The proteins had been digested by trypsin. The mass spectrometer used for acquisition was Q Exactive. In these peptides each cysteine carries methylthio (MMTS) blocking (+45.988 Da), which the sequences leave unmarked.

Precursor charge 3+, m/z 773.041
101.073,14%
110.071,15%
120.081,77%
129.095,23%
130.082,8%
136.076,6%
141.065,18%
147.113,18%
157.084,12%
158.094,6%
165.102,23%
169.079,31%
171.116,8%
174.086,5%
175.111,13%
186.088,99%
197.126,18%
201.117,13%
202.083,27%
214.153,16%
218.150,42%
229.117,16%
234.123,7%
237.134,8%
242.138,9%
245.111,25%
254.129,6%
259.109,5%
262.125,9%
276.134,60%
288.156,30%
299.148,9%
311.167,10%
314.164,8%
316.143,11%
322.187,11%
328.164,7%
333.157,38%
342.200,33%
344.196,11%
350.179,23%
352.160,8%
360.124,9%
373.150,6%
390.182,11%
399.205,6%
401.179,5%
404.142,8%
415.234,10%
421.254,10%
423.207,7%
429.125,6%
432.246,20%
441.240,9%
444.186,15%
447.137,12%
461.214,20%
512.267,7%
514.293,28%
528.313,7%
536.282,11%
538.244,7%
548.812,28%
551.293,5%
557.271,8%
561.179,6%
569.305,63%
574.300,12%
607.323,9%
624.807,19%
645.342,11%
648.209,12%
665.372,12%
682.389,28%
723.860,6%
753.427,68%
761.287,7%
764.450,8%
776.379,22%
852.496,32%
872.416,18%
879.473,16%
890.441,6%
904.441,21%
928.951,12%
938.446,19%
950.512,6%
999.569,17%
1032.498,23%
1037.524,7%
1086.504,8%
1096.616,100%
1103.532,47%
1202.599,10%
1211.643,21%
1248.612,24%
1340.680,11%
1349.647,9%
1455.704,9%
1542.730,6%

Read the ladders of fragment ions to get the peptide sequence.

For precursor m/z 773.041 and charge 3+: neutral mass 2316.101 Da.

y ladder, starting at 19.018 for water plus a proton, read from the C-terminus:
y1 147.113: +128.095 = K
y2 218.150: +71.037 = A
y4 432.246: +214.096 = a gap that could be D + V
y5 569.305: +137.059 = H
y6 682.389: +113.084 = L/I
y7 753.427: +71.038 = A
y8 852.496: +99.069 = V
y9 999.569: +147.073 = F
y10 1096.616: +97.047 = P
y11 1211.643: +115.027 = D
y12 1340.680: +129.037 = E
y13 1455.704: +115.024 = D
Mass difference, last y ion to MH+: 861.40 = a stretch of undetermined residues

The b ladder begins at 1.007 (a proton) and is read from the N-terminus:
b2 186.088: +185.081 = a gap that could be A + N, or G + Q
b3 333.157: +147.069 = F
b4 461.214: +128.057 = Q
b5 574.300: +113.086 = L/I

Given the precursor mass, the b ion at 574.300 and the y ion at 1455.704 break bonds that are 288.11 apart: a stretch of undetermined residues

Sequence with mass gaps: [185.081 Da]FQL[288.11 Da]DEDPFVALH[214.096 Da]AK. L is written for L/I.

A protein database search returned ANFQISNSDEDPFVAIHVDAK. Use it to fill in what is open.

The gap of 185.081 is AN, calculated 185.080.
The gap of 288.11 is SNS, calculated 288.107.
The gap of 214.096 is VD, calculated 214.095.
The whole peptide comes to 2316.102 Da, against 2316.101 measured.

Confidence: 99%
Ions assigned: 1096.616 y10, 186.088 b2, 120.081 immonium F, 753.427 y7, 569.305 y5, 276.134 int(FQ), 218.150 y2, 333.157 b3, 852.496 y8, 682.389 y6, 548.812 y10++, 202.083 int(SN), 1211.643 y11, 461.214 b4, 432.246 y4, 147.113 y1, 872.416 y16++, 999.569 y9, 444.186 b4-NH3, 110.071 immonium H, 447.137 int(SDED), 574.300 b5, 928.951 y17++, 322.187 int(AIH), 344.196 int(PFV), 1340.680 y12, 415.234 int(PFVA), 421.254 int(VAIH), 1455.704 y13, 352.160 int(HVD), 404.142 int(SNSD), 557.271 b5-NH3, 237.134 int(HV), 158.094 a2, 551.293 y5-H2O